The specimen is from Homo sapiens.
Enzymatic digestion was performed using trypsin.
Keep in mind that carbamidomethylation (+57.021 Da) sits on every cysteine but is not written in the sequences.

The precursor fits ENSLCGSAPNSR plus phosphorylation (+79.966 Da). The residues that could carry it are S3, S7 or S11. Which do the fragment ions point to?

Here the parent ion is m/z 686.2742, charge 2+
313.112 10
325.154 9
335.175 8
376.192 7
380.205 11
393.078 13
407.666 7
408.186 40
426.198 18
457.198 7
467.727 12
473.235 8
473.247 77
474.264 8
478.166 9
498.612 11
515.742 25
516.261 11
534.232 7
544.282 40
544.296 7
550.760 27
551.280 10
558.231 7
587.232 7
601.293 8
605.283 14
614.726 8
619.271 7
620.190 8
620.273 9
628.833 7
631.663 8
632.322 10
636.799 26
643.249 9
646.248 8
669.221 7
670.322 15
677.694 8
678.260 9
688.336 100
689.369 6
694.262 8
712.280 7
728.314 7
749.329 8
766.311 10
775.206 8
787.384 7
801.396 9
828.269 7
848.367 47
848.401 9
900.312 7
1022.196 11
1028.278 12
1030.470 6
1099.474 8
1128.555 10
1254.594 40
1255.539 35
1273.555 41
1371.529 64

It is on S3, making the peptide ENS[Phospho]LCGSAPNSR. Localization to S3 is in line with y7 at 688.336 and y8 at 848.367; localization to S7 is not. The site that agrees with y4 at 473.247, y7 at 688.336 and y8 at 848.367 is S3 and not S11.

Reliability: firm, 99%
Labelled peaks: 376.192 -> y3 +NSR, 473.247 -> y4 +P, 544.282 -> y5 +A, 688.336 -> y7 +GS, 848.367 -> y8 +C, 670.322 -> y7-18, 1030.470 -> y10-98, 515.742 -> y10-98^2+, 313.112 -> b3-98, 393.078 -> b3-18, 426.198 -> b4-98, 643.249 -> b6-98, 1371.529 -> prec